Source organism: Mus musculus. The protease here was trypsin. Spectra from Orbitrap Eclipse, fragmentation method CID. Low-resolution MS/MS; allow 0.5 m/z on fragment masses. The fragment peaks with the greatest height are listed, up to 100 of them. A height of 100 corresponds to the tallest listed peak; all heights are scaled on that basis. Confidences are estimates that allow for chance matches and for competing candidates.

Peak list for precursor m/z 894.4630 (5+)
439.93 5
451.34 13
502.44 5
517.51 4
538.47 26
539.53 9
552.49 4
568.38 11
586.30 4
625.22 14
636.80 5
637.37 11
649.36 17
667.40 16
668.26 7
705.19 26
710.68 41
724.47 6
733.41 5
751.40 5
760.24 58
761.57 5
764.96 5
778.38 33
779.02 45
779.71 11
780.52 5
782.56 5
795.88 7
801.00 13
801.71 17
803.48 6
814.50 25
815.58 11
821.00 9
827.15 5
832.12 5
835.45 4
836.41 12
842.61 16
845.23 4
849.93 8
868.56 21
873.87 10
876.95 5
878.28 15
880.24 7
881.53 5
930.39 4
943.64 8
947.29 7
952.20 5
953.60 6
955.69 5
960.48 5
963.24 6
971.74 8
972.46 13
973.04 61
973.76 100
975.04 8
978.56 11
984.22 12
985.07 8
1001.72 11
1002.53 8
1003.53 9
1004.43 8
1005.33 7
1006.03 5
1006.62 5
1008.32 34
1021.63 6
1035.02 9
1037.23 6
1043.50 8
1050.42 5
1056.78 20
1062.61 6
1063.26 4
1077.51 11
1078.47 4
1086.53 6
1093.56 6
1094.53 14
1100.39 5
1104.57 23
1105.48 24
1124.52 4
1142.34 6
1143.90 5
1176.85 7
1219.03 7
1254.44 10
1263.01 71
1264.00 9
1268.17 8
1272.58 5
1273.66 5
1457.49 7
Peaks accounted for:
mz,ion
451.34,y1
538.47,y2
667.40,y3
814.50,y4
1043.50,y6
760.24,y10(2+)
1263.01,y20(2+)
568.38,b5(2+)
625.22,b6(2+)
705.19,b7(2+)
778.38,b8(2+)
973.04,b11(2+)
649.36,y3-H2O
539.53,y2 isotope
668.26,y3 isotope
815.58,y4 isotope
Peptide matches: {"[TMTpro]-K[TMTpro]SPLTIC[Carbamidomethyl]FPEYPGSNTYEDAAAYIQTQFESK[TMTpro]": "99%"}
Chemical formula: C184[13C]21H310N40[15N]6O62S; Calculated mass: 4467.2766 Da; Intensity explained: 32%; Bond coverage: 11 of 30; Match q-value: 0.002; Protein match: Guanine nucleotide-binding protein G(o) subunit alpha (Gnao1, P18872); Location: 281-311; Organism: Mus musculus; Measured neutral mass: 4467.279 Da; Stretches of unproven order: K1-T5, P9-Y11, P12-A21, A22-Q25, T26-Q27